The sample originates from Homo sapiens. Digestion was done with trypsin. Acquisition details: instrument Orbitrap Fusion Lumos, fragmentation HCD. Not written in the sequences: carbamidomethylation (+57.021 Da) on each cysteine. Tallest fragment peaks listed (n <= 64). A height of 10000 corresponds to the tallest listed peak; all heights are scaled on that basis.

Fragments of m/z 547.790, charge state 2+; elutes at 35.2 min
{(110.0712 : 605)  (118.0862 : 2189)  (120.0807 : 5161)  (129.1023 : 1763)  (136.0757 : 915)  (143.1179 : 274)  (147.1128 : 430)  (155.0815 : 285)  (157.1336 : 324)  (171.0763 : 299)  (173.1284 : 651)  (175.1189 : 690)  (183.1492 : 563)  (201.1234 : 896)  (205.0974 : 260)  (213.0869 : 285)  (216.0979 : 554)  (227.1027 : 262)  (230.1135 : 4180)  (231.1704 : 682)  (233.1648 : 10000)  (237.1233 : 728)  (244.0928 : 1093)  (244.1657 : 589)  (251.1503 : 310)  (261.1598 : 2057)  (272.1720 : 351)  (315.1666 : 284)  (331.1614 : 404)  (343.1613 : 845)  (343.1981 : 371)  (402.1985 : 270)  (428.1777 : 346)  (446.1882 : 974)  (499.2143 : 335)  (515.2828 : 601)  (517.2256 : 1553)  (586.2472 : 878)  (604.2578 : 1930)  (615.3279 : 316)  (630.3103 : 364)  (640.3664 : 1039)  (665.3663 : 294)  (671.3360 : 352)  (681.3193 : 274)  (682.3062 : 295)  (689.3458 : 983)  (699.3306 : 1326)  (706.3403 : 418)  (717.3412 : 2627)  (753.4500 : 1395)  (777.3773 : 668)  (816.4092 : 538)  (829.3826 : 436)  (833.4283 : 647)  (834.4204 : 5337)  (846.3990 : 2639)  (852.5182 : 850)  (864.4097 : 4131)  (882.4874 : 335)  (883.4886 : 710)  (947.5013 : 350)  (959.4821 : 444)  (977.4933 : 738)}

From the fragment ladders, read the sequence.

Neutral mass 1093.565 Da (precursor m/z 547.790, 2+).

y series from the C-terminal end, starting value H2O + H+ (19.018):
y1 118.0862: +99.0684 = V
y2 231.1704: +113.0842 = L/I
y 834.4204: +603.2500 = a gap that this step does not resolve
y 947.5013: +113.0809 = L/I
Step from the last y ion to MH+: 147.07 = F

b series, N-terminal residue first, counted from a proton (1.007):
b2 261.1598: +260.1525 = a gap that could be F + L/I
b 706.3403: +445.1805 = a gap that this step does not resolve
b 777.3773: +71.0370 = A
b 864.4097: +87.0324 = S
b 977.4933: +113.0836 = L/I
End of the b ladder to MH+ - H2O: 99.07 = V

So far the sequence reads FL<gap 445.1805>ASLV, with masses in place of the unread parts. L = Leu or Ile.

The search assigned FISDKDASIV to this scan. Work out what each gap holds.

445.1805 = SDKD (calculated 445.181)
The whole peptide comes to 1093.566 Da, against 1093.565 measured.

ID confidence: 99%
Ion assignments:
118.0862,y1
120.0807,imm F
173.1284,int. IS-CO
201.1234,int. IS
231.1704,y2
233.1648,a2
261.1598,b2
315.1666,int. KDA
331.1614,int. SDK
402.1985,int. KDAS
446.1882,int. SDKD
706.3403,b6
777.3773,b7
816.4092,y8-H2O
834.4204,y8
846.3990,b8-H2O
864.4097,b8
947.5013,y9
959.4821,b9-H2O
977.4933,b9